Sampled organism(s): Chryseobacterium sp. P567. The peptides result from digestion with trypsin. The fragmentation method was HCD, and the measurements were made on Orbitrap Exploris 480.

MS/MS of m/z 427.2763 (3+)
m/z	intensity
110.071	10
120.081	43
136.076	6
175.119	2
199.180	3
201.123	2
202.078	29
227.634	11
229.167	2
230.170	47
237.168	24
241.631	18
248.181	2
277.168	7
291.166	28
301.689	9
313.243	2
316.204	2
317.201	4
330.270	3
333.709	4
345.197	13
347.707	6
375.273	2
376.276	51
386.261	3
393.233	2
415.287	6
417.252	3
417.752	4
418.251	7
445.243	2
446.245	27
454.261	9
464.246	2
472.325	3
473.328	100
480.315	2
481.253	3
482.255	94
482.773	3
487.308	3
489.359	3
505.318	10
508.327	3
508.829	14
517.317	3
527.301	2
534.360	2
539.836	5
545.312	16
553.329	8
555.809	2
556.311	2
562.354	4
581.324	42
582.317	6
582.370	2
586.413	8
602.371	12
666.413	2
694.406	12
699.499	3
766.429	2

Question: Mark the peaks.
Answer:
y1+: 376.276
y2+: 473.328
y2++: 237.168
y3+: 586.413
y4+: 699.499
b1+: 345.197
b2+: 482.255
b2++: 241.631
b3+: 581.324
b3++: 291.166
b4+: 694.406
b4++: 347.707
b2-H2O+: 464.246
a1+: 317.201
a2+: 454.261
a3+: 553.329
a4+: 666.413
imm(H): 110.071
whole tag: 230.170

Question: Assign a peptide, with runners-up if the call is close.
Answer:
- [TMT6plex]-DHVLLPK[TMT6plex], almost certain

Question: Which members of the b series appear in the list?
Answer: b1, b2, b3 and b4.

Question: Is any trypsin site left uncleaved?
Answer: No site was missed.